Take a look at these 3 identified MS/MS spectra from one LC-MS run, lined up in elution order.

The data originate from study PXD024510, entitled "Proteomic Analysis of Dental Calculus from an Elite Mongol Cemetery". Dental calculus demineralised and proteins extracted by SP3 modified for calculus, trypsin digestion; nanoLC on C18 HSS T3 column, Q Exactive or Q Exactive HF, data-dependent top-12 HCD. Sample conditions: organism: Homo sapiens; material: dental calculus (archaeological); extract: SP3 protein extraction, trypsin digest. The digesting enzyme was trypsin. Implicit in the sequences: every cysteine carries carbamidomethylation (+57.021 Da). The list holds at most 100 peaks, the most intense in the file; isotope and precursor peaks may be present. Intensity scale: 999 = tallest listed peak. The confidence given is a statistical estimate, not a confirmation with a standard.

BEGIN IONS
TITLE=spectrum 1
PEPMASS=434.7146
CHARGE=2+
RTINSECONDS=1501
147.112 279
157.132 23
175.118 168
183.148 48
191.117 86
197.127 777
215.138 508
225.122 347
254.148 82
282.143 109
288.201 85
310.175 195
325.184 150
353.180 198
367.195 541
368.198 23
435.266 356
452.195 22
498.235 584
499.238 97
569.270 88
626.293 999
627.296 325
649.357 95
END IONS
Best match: ELGAMGYK
Match confidence: firm, 99%
Backbone bonds with an ion: 6 of 7
What each peak is: y6 (626.293); y4 (498.235); y3 (367.195); a2 (215.138); b2-H2O (225.122); y6 M+1 (627.296); y1 (147.112); b4-H2O (353.180); y2 (310.175); b3-H2O (282.143); y4 M+1 (499.238); y5 (569.270); y3 M+1 (368.198)

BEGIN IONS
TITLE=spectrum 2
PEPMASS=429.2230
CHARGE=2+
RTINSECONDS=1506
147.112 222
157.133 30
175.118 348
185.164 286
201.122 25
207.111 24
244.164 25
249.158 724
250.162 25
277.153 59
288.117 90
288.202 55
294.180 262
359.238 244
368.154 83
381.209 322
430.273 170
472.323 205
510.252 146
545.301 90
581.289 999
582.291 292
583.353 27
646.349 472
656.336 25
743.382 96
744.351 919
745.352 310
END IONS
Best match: IYAESFK
Match confidence: firm, 98%
Backbone bonds with an ion: 6 of 6
What each peak is: y5 (581.289); y6 (744.351); a2 (249.158); y3 (381.209); y6 M+1 (745.352); y5 M+1 (582.291); y2 (294.180); y1 (147.112); y4 (510.252); internal AES (288.117); b2 (277.153); a2 M+1 (250.162)

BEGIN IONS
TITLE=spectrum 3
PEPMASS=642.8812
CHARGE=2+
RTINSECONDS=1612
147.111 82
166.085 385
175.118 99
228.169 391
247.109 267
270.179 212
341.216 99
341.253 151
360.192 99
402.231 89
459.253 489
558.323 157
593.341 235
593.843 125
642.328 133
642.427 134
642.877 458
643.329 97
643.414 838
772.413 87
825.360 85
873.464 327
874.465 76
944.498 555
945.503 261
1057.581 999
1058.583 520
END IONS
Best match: VKLATDVVGPSAK
Match confidence: firm, 99%
Backbone bonds with an ion: 9 of 12
What each peak is: y11 (1057.581); y10 (944.498); y11 M+1 (1058.583); y5 (459.253); precursor²⁺ (642.877); b2 (228.169); y9 (873.464); y10 M+1 (945.503); y12²⁺ (593.341); y6 (558.323); b3 (341.253); y12²⁺ M+1 (593.843); y4 (402.231); y8 (772.413); y1 (147.111); y9 M+1 (874.465)